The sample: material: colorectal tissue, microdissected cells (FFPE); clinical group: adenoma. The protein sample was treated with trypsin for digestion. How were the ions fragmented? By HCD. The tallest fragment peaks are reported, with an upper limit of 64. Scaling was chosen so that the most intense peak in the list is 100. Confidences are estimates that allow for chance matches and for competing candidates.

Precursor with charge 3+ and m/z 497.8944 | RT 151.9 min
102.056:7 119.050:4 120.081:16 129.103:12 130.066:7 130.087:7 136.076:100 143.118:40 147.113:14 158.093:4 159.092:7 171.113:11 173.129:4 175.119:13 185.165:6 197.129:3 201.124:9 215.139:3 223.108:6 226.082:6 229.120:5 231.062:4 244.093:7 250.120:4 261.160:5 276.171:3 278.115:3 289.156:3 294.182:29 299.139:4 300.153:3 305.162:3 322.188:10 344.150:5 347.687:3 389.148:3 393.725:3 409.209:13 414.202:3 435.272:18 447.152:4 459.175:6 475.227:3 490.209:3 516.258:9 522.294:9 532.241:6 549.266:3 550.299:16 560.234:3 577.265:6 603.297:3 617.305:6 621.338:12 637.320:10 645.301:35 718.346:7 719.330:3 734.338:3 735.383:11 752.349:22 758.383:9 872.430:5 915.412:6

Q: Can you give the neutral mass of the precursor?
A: 1490.661 Da, found by subtracting 1.00728 from the m/z and multiplying the difference by 3.

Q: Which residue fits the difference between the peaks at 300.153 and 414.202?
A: The difference is 114.049, which corresponds to asparagine (N), residue mass 114.043.

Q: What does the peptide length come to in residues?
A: It contains 12 residues.

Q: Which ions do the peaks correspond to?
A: 136.076 (Y immonium), 143.118 (a2), 294.182 (y2), 752.349 (y6), 120.081 (F immonium), 147.113 (y1), 409.209 (y3), 129.103 (y1-H2O), 171.113 (b2), 637.320 (y5), 201.124 (internal DL-CO), 522.294 (y4), 244.093 (internal EN), 102.056 (E immonium), 130.087 (y1-NH3), 226.082 (internal EN-H2O), 577.265 (b5), 915.412 (y7), 459.175 (internal DDLD), 229.120 (internal DL), 231.062 (internal DD), 250.120 (internal NY-CO), 300.153 (b3), 560.234 (b5-NH3), 414.202 (b4), 278.115 (internal NY), 276.171 (y2-H2O), 734.338 (y6-H2O), 549.266 (a5)

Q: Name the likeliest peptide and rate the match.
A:
  GIENYYDDLDFK (99%)

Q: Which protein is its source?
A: Tetraspanin-15 (TSPAN15, O95858), residues 131 to 142.